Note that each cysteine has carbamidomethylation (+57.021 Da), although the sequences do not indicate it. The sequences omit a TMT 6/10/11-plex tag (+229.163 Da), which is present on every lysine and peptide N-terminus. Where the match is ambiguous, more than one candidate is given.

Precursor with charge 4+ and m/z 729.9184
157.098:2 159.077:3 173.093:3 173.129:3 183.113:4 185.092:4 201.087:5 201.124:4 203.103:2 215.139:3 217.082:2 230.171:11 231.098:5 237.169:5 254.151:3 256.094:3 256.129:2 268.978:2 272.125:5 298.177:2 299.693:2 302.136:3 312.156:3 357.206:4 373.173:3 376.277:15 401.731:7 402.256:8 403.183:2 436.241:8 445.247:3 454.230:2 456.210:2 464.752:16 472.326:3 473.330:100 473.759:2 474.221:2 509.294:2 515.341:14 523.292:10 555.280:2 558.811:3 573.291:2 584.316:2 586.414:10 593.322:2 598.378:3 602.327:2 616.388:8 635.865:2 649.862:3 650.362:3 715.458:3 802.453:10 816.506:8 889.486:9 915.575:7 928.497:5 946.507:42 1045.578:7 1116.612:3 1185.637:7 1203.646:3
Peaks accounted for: 376.277 y1 +K, 473.330 y2 +P, 237.169 y2++, 586.414 y3 +I, 715.458 y4 +E, 816.506 y5 +T, 915.575 y6 +V, 402.256 b2 +TA, 515.341 b3 +I, 616.388 b4 +T, 802.453 b6 +DA, 889.486 b7 +S, 946.507 b8 +G, 1045.578 b9 +V, 1116.612 b10 +A, 1203.646 b11 +S, 598.378 b4-H2O, 928.497 b8-H2O, 1185.637 b11-H2O, 157.098 internal GV, 159.077 internal AS, 173.093 internal TA, 173.129 internal SL-CO, 183.113 internal SL-H2O, 185.092 internal TT-H2O, 201.087 internal AE, 201.124 internal SL, 203.103 internal TT, 215.139 internal IT, 217.082 internal TD, 231.098 internal TE, 272.125 internal AEA, 302.136 internal TAE, 373.173 internal TAEA, 403.183 internal TTAE, 230.171 intact tag
Putative peptide: TAITDASGVASLLTTAEAVVTEIPK, near certain
Modified residues: only the fixed ones
Elemental formula: C123[13C]8H224N28[15N]2O43
Calculated mass: 2915.6473 Da
Bond coverage: 15 of 24
Source protein: Heat shock protein 60A (Hsp60A, O02649)
Stretches of unproven order: T1-A2, D5-A6, L12-V19

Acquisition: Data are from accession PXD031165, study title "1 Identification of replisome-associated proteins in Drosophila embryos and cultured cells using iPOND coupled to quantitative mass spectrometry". The sample derives from Drosophila melanogaster. Sample details: extract: iPOND streptavidin pull-down of EdU-labelled nascent chromatin; multiplexed conditions: EdU pulse and thymidine chase replicates. The sample was digested using trypsin. Precursors were fragmented using HCD.